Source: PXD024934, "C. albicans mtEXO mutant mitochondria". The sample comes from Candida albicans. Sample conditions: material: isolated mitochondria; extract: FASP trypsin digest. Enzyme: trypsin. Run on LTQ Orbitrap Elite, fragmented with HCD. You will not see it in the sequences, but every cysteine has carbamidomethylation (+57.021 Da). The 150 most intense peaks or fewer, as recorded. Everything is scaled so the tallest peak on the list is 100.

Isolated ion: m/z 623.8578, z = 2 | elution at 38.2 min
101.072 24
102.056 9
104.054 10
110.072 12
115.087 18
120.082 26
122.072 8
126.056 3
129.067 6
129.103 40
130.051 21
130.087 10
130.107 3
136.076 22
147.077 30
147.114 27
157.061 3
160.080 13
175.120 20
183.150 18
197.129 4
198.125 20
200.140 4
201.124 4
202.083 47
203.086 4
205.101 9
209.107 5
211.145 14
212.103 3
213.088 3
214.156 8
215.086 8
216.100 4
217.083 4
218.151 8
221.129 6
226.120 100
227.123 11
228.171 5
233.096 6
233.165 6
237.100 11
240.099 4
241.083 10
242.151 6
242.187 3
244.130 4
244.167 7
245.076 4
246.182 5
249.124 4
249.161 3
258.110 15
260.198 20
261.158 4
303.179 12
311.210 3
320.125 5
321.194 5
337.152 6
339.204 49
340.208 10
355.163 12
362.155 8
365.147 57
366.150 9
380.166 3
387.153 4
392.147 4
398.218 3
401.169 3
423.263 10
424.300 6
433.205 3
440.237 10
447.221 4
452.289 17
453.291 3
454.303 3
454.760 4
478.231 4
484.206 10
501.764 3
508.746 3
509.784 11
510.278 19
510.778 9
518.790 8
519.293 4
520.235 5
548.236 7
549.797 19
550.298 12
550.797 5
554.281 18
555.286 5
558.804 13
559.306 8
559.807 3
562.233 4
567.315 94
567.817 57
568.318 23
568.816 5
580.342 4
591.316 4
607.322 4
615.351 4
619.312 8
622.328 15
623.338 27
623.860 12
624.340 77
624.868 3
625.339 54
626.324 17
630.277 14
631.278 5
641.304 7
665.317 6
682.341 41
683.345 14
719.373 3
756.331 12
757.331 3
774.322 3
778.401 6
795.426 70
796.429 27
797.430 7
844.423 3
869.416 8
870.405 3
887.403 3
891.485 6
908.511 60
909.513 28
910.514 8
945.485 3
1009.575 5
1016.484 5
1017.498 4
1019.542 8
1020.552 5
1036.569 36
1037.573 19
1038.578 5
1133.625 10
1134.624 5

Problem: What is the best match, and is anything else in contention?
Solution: IPQIIQNHQR
Probability: 99%
Competing matches: none found

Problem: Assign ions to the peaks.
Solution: y1 175.12 | y2 303.18 | y3 440.24 | y4 554.28 | y5 682.34 | y6 795.43 | y6²⁺ 398.22 | y7 908.51 | y7²⁺ 454.76 | y8 1036.57 | y8²⁺ 518.79 | y9 1133.63 | y9²⁺ 567.32 | b2 211.15 | b3 339.20 | b4 452.29 | y5-NH3 665.32 | y6-NH3 778.40 | y7-NH3 891.49 | y8-NH3 1019.54 | y8-NH3²⁺ 510.28 | y9-NH3²⁺ 558.80 | b3-H2O 321.19 | a2 183.15 | a3 311.21 | p²⁺ 623.86 | imm. Q 101.07 | imm. H 110.07 | b3 M+1 340.21 | b4 M+1 453.29 | y8-NH3²⁺ M+1 510.78 | y8²⁺ M+1 519.29 | y4 M+1 555.29 | y9-NH3²⁺ M+1 559.31 | y9-NH3²⁺ M+2 559.81 | y9²⁺ M+1 567.82 | y9²⁺ M+2 568.32 | y9²⁺ M+3 568.82 | y5 M+1 683.35 | y6 M+1 796.43 | y6 M+2 797.43 | y7 M+1 909.51 | y7 M+2 910.51 | y8-NH3 M+1 1020.55 | y8 M+1 1037.57 | y8 M+2 1038.58 | y9 M+1 1134.62
Likely also present: MTFIDGHNDAK [z=2] - y1 147.11 | y2 218.15 | b2 233.10 | b3 380.17 | y4 447.22 | y6 641.30 | y7 756.33 | y8 869.42 | y9 1016.48